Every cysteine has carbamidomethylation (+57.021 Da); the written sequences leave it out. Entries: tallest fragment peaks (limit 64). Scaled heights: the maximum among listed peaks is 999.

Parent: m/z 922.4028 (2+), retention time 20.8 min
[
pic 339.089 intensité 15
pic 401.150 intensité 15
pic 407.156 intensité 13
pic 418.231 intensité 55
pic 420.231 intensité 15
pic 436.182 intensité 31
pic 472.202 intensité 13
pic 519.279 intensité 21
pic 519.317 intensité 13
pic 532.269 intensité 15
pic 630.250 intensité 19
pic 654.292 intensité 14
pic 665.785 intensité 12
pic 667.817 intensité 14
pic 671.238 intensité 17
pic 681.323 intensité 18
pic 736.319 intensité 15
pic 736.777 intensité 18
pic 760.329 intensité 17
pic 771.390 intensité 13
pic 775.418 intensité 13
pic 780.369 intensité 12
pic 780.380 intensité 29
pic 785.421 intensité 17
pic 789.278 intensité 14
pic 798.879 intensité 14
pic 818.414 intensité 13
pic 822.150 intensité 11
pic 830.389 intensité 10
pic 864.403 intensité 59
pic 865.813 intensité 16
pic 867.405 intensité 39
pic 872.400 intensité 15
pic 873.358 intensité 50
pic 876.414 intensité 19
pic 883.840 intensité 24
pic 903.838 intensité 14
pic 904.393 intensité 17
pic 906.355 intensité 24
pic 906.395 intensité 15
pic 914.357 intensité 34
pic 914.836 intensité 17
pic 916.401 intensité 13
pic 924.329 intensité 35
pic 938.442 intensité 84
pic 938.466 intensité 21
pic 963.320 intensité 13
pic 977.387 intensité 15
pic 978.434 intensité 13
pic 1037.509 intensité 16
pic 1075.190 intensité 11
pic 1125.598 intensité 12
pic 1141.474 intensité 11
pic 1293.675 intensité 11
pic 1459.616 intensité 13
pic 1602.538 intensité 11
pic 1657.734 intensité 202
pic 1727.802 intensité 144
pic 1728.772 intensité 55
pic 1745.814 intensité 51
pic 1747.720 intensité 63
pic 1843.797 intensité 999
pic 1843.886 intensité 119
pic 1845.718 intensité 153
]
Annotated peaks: 418.23 -> y4, 519.28 -> y5 +T, 780.37 -> y8 +SSS, 867.41 -> y9 +S, 938.44 -> y10 +A, 1037.51 -> y11 +V, 1459.62 -> y15, 1657.73 -> y17 +PT, 1728.77 -> y18 +A, 472.20 -> b5, 906.36 -> b9, 977.39 -> b10 +A, 681.32 -> y15-98^2, 780.38 -> y17-98^2, 789.28 -> b8-18, 1843.80 -> p
Candidates:
1) DAPTSPAS[Phospho]VASSSSTPSSK | uncertain
2) DAPTS[Phospho]PASVASSSSTPSSK | outside chance
The doubt is over which residue is modified.
Species: Homo sapiens

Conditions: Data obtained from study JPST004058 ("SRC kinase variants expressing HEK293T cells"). Material from Homo sapiens was analysed. Sample conditions: strain: HEK293T; material: cell lysate; extract: TiO2 phosphopeptide enrichment. Digest: trypsin.